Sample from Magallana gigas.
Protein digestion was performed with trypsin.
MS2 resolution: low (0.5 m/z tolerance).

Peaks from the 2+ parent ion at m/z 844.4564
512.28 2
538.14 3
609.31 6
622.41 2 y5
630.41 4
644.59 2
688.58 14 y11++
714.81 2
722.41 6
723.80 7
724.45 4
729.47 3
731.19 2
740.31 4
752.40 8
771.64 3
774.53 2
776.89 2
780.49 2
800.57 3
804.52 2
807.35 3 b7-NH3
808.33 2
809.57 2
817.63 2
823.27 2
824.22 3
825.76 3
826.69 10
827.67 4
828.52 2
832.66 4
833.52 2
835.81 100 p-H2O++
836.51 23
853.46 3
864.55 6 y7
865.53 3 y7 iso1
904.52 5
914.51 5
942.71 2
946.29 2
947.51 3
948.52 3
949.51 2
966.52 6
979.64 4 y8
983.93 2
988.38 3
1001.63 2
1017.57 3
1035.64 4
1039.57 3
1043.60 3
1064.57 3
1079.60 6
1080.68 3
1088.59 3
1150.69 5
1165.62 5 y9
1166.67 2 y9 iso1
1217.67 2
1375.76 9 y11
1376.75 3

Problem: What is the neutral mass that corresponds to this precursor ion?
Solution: Multiplying (m/z − 1.00728) by 2 gives a neutral mass of 1686.898 Da.

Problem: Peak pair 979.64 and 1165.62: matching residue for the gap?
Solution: Peak-to-peak difference 185.98; matches tryptophan (W), residue mass 186.08.

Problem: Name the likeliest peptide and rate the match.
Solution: {"QLAPIWDELAEKFK": "99%"}